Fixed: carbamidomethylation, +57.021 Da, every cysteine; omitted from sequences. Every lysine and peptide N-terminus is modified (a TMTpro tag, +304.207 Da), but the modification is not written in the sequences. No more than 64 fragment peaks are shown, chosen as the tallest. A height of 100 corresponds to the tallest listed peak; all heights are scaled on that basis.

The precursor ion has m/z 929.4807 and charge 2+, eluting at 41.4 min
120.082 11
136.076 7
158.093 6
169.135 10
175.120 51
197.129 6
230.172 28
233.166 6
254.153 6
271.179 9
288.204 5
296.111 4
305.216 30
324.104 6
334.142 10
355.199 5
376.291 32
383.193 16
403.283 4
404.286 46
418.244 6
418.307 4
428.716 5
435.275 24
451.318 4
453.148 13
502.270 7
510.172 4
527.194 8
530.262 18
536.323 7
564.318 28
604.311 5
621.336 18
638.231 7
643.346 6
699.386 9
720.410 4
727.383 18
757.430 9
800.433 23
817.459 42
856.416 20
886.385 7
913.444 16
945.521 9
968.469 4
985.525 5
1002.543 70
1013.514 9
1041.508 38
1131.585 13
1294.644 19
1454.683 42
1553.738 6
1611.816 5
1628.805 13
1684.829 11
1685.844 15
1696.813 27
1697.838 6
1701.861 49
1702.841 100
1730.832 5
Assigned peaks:
* 120.08 = Imm-F
* 136.08 = Imm-Y
* 158.09 = y1-NH3
* 169.14 = internal PV-CO
* 175.12 = y1
* 197.13 = internal PV
* 254.15 = internal PVG
* 271.18 = y2-NH3
* 288.20 = y2
* 305.22 = intact tag
* 324.10 = internal CY
* 334.14 = internal GEF
* 376.29 = a1
* 383.19 = internal PVGE
* 404.29 = b1
* 418.24 = y3-NH3
* 435.28 = y3
* 453.15 = internal CYE
* 510.17 = internal CYEG
* 530.26 = internal PVGEF
* 536.32 = a2
* 564.32 = b2
* 604.31 = y5-NH3
* 621.34 = y5
* 643.35 = internal PVGEFI
* 699.39 = a3
* 720.41 = y6
* 727.38 = b3
* 800.43 = y7-NH3
* 817.46 = y7
* 856.42 = b4
* 913.44 = b5
* 945.52 = y8
* 985.53 = y9-NH3
* 1002.54 = y9
* 1013.51 = a6
* 1041.51 = b6
* 1131.59 = y10
* 1294.64 = b9
* 1454.68 = y12
* 1553.74 = b11-NH3
Peptide call: VCYEGQPVGEFIR
Est. probability: 0.99
Modified residues: only the fixed ones; Precursor error: +2.8 ppm; Bond coverage: 12 of 12; From protein: Glycerol-3-phosphate dehydrogenase [NAD(+)], cytoplasmic (Gpd1, P13707); Residues: 328-340; Measured neutral mass: 1856.947 Da; Residues the ladder does not order: none

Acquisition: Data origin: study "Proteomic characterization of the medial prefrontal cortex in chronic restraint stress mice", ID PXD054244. This sample is of Mus musculus origin. For digestion, trypsin was used. Spectra were acquired on Orbitrap Fusion Lumos.